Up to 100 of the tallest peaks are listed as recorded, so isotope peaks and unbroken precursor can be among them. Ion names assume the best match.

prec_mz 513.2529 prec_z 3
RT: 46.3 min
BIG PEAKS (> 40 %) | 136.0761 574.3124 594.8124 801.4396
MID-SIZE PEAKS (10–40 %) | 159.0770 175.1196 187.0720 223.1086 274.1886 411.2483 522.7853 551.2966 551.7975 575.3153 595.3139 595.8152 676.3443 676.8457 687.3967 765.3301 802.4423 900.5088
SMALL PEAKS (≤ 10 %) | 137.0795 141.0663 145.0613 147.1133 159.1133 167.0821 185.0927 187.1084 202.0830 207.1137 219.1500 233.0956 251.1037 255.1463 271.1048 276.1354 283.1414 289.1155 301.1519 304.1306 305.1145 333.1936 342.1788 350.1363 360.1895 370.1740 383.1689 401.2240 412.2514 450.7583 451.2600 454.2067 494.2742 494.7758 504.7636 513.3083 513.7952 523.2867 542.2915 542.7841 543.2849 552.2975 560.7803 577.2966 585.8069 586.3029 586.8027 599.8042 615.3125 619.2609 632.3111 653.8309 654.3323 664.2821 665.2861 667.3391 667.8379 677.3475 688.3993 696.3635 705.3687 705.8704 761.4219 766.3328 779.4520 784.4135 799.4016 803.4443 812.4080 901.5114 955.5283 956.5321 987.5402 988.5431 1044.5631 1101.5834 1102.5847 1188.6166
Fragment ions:
- y1 +R, 175.1196
- y2 +V, 274.1886
- y3 +H, 411.2483
- y4 +Y, 574.3124
- y5 +L, 687.3967
- y6 +N, 801.4396
- y6^2+, 401.2240
- y7 +V, 900.5088
- y7^2+, 450.7583
- y8 +S, 987.5402
- y8^2+, 494.2742
- y9 +G, 1044.5631
- y9^2+, 522.7853
- y10 +G, 1101.5834
- y10^2+, 551.2966
- y11 +S, 1188.6166
- y11^2+, 594.8124
- y12^2+ +Y, 676.3443
- b2 +DA, 187.0720
- b3 +Y, 350.1363
- y6-NH3, 784.4135
- y10-H2O^2+, 542.2915
- y10-NH3^2+, 542.7841
- y11-H2O^2+, 585.8069
- y11-NH3^2+, 586.3029
- y12-H2O^2+, 667.3391
- a2, 159.0770
- internal SG, 145.0613
- internal SV-CO, 159.1133
- internal SV, 187.1084
- internal SGG, 202.0830
- internal YS-CO, 223.1086
- internal YS, 251.1037
- internal SVN-H2O, 283.1414
- internal SGGS, 289.1155
- internal SVN, 301.1519
- imm(Y), 136.0761
- imm(Y) iso1, 137.0795
- y3 iso1, 412.2514
- y7^2+ iso1, 451.2600
- y8^2+ iso1, 494.7758
- y9^2+ iso1, 523.2867
- y10-NH3^2+ iso1, 543.2849
- y10^2+ iso1, 551.7975
- y10^2+ iso2, 552.2975
- y4 iso1, 575.3153
- y11-NH3^2+ iso1, 586.8027
- y11^2+ iso1, 595.3139
- y11^2+ iso2, 595.8152
- y12-H2O^2+ iso1, 667.8379
- y12^2+ iso1, 676.8457
- y12^2+ iso2, 677.3475
- y5 iso1, 688.3993
- y6 iso1, 802.4423
- y6 iso2, 803.4443
- y7 iso1, 901.5114
- y8 iso1, 988.5431
- y10 iso1, 1102.5847
ID: DAYSGGSVNLYHVR [99%]
Modifications: none
Elemental formula: C67H100N20O22
Theoretical neutral mass: 1536.7321 Da
Precursor mass error: +3.1 ppm
Matched intensity: 80%
Bonds covered: 12 of 13
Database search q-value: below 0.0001

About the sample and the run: Sampled organism(s): Cricetulus griseus. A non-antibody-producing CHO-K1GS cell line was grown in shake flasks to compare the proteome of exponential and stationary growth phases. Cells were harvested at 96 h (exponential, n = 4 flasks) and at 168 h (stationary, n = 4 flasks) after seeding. Enzymatic digestion was performed using trypsin. The fragmentation method was HCD, and the measurements were made on Orbitrap Eclipse.